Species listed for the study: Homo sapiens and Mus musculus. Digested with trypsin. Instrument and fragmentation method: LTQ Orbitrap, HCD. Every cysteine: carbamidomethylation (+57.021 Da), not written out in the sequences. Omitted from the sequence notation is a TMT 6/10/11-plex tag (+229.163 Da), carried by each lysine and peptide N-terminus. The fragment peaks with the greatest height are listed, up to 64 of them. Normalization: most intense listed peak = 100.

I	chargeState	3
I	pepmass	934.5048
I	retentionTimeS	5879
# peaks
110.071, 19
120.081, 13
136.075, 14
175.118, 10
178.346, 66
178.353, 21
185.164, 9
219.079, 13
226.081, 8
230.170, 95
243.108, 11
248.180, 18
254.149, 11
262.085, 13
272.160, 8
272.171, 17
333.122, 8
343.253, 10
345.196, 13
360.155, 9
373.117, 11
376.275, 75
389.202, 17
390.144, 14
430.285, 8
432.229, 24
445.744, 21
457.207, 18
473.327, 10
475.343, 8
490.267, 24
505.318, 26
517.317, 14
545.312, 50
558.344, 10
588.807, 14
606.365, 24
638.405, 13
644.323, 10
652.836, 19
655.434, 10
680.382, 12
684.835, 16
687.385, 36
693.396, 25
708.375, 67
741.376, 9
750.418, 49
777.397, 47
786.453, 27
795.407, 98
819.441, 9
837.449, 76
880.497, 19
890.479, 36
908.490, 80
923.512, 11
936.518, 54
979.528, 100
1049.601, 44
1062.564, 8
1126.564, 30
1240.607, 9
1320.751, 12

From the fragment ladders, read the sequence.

With a charge of 3+, the precursor at m/z 934.5048 amounts to 2800.493 Da as a neutral molecule.

The y ions, taken from the C-terminus, build up from water plus a proton (19.018):
y1 376.275: +357.257 = K(+229.16)
y2 505.318: +129.043 = E
y3 606.365: +101.047 = T
y4 693.396: +87.031 = S
y5 750.418: +57.022 = G
y6 837.449: +87.031 = S
y7 936.518: +99.069 = V
y8 1049.601: +113.083 = L/I
y 1320.751: +271.150 = a gap of unknown composition
MH+ minus the last y ion: 1480.75 = a gap of unknown composition

With a proton (1.007) as the starting point, the b ladder from the N-terminus reads:
b1 345.196: +344.189 = D with the terminal +229.16
b2 432.229: +87.033 = S
b3 545.312: +113.083 = L/I
b4 708.375: +163.063 = Y
b5 795.407: +87.032 = S
b6 908.490: +113.083 = L/I
b7 979.528: +71.038 = A
b8 1126.564: +147.036 = M(+15.99)
b9 1240.607: +114.043 = N

Across the two ladders, b 1240.607 to the complement of y 1320.751: 241.15 = a mass that would fit L/I + Q

Result: DSLYSLAM[Oxidation]N[gap 241.15][gap 271.150]LVSGSTEK, incomplete where a mass is shown. Leu and Ile weigh the same, so both are written L.

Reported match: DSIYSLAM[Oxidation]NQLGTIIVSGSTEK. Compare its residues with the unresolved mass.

The gap of 241.15 is QL, calculated 241.143.
The gap of 271.150 is GTI, calculated 271.153.
Peptide mass: 2800.493 Da (calculated).

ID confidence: 0.99
Peaks accounted for: b7 (979.528); b5 (795.407); tag ion (230.170); b6 (908.490); y6 (837.449); y1 (376.275); b4 (708.375); y7 (936.518); b3 (545.312); y5 (750.418); b5-H2O (777.397); y8 (1049.601); b6-H2O (890.479); b8 (1126.564); y2 (505.318); y4 (693.396); b2 (432.229); y3 (606.365); a6 (880.497); immonium Y (136.075); internal M[Oxidation]NQ (390.144); a3 (517.317); internal AM[Oxidation] (219.079); b1 (345.196); internal M[Oxidation]N (262.085); y11 (1320.751); a4 (680.382); internal SLA-H2O (254.149); internal NQ (243.108); y6-H2O (819.441); b9 (1240.607); internal SLA (272.160); b8-CH4SO (1062.564); internal AM[Oxidation]N (333.122)